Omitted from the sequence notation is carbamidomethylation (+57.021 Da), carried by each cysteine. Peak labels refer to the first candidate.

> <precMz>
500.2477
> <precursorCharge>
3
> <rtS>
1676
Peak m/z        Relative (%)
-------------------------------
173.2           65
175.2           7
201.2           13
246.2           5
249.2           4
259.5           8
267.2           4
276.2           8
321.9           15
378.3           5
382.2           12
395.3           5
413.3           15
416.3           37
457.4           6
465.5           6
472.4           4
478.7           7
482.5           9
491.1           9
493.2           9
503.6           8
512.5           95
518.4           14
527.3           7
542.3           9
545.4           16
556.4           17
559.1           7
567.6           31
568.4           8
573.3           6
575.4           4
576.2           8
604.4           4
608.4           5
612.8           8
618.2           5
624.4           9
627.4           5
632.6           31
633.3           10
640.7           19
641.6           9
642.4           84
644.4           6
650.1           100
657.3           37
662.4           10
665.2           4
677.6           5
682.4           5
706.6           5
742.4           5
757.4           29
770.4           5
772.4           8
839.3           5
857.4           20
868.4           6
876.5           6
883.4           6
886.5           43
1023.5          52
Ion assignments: a2 = 173.2 | y1 = 175.2 | b2 = 201.2 | y2 = 246.2 | y6++ = 321.9 | y4 = 416.3 | y9++ = 512.5 | y5-H2O = 527.3 | b9++ = 542.3 | y5 = 545.4 | y10++ = 576.2 | y6-H2O = 624.4 | b11++ = 627.4 | y6 = 642.4 | y11++ = 650.1 | y12++ = 706.6 | b6 = 742.4 | y7 = 757.4 | b7 = 857.4 | y8-H2O = 868.4 | y8 = 886.5 | y9 = 1023.5
Match: SIFQHEDPEGIAR, 0.99
Modified residues: none
Theoretical neutral mass: 1497.7212 Da
Precursor error: +0.0 ppm
Cleavages seen: 11 of 12
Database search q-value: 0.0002
Measured neutral mass: 1497.721 Da

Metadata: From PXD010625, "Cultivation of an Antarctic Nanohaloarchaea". Conditions of this sample: run type: fraction series; organism: Candidatus Nanohaloarchaeum antarcticus with Halorubrum lacusprofundi (enrichment co-culture); material: cells (whole cell protein extract); extract: SDS-PAGE gel slice, in-gel trypsin digest; fraction: gel slice below 52 kDa. Digestion enzyme: trypsin. Data acquired on Orbitrap Fusion Lumos. Low-resolution MS/MS; allow 0.5 m/z on fragment masses.